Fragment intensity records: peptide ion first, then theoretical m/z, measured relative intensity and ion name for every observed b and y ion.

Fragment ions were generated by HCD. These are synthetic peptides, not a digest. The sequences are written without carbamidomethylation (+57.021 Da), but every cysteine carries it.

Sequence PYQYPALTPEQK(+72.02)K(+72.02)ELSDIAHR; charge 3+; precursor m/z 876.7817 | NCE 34
175.119 | 22% = y1+
261.123 | 40% = b2+
312.178 | 13% = y2+
383.215 | 17% = y3+
389.182 | 100% = b3+
496.299 | 31% = y4+
552.245 | 24% = b4+
570.804 | 3% = y9++
611.326 | 12% = y5+
649.298 | 2% = b5+
670.862 | 5% = y10++
698.358 | 37% = y6+
720.335 | 9% = b6+
734.891 | 3% = y11++
811.442 | 34% = y7+
833.419 | 10% = b7+
847.939 | 45% = y13++
898.463 | 17% = y14++
934.467 | 15% = b8+
940.485 | 49% = y8+
955.005 | 3% = y15++
990.523 | 2% = y16++
1039.050 | 33% = y17++
1120.582 | 9% = y18++
1123.565 | 3% = b18++
1140.601 | 45% = y9+
1288.621 | 2% = b11+
1340.717 | 21% = y10+
1468.775 | 10% = y11+
1597.818 | 5% = y12+
1694.871 | 48% = y13+
1795.918 | 8% = y14+

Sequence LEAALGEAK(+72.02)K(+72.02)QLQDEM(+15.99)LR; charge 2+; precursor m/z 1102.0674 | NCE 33
175.119 | 32% = y1+
243.134 | 69% = b2+
288.203 | 9% = y2+
314.171 | 100% = b3+
385.208 | 67% = b4+
435.238 | 15% = y3+
498.292 | 6% = b5+
555.314 | 8% = b6+
564.281 | 28% = y4+
679.308 | 30% = y5+
684.356 | 8% = b7+
755.393 | 7% = b8+
807.367 | 31% = y6+
920.451 | 44% = y7+
955.509 | 6% = b9+
1048.509 | 44% = y8+
1248.625 | 41% = y9+
1448.741 | 19% = y10+
1519.778 | 26% = y11+
1648.821 | 7% = y12+
1705.843 | 27% = y13+
1818.927 | 7% = y14+

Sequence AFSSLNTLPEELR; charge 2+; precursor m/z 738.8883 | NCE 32
175.119 | 100% = y1+
219.113 | 28% = b2+
288.203 | 21% = y2+
306.145 | 8% = b3+
393.177 | 5% = b4+
417.246 | 11% = y3+
506.261 | 3% = b5+
546.288 | 4% = y4+
586.320 | 1% = y10++
620.304 | 5% = b6+
643.341 | 53% = y5+
721.352 | 19% = b7+
756.425 | 28% = y6+
857.473 | 26% = y7+
971.516 | 58% = y8+
1060.531 | 1% = b10+
1084.600 | 8% = y9+
1171.632 | 7% = y10+
1258.664 | 22% = y11+

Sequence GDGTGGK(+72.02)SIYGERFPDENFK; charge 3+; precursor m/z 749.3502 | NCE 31
147.113 | 7% = y1+
173.056 | 4% = b2+
230.077 | 3% = b3+
294.181 | 3% = y2+
331.125 | 3% = b4+
375.177 | 1% = y6++
388.146 | 1% = b5+
408.224 | 3% = y3+
526.762 | 1% = y8++
537.267 | 3% = y4+
701.325 | 5% = y11++
749.352 | 100% = b14++
757.867 | 2% = y12++
797.878 | 2% = b15++
801.383 | 20% = y13++
855.392 | 11% = b16++
896.415 | 3% = y7+
901.441 | 2% = y14++
929.952 | 6% = y15++
958.463 | 18% = y16++
1008.987 | 1% = y17++
1037.497 | 2% = y18++
1050.469 | 1% = b19++
1052.516 | 1% = y8+
1065.485 | 1% = b11+
1181.559 | 1% = y9+
1238.580 | 1% = y10+
1401.643 | 1% = y11+
1514.727 | 1% = y12+

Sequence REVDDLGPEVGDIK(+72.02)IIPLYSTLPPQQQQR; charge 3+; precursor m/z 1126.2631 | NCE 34
175.119 | 7% = y1+
303.178 | 2% = y2+
392.707 | 4% = y6++
431.236 | 2% = y3+
441.233 | 17% = y7++
500.246 | 5% = b4+
559.295 | 2% = y4+
615.273 | 8% = b5+
687.353 | 2% = y5+
728.357 | 6% = b6+
784.406 | 10% = y6+
785.379 | 6% = b7+
798.399 | 6% = b14++
854.941 | 3% = b15++
881.459 | 100% = y7+
911.483 | 2% = b16++
994.543 | 8% = y8+
1011.474 | 7% = b9+
1095.591 | 6% = y9+
1110.543 | 8% = b10+
1182.623 | 10% = y10+
1282.591 | 14% = b12+
1345.686 | 5% = y11+
1395.675 | 13% = b13+
1555.823 | 33% = y13+
1595.791 | 4% = b14+
1668.907 | 4% = y14+
1708.875 | 5% = b15+
1821.959 | 9% = b16+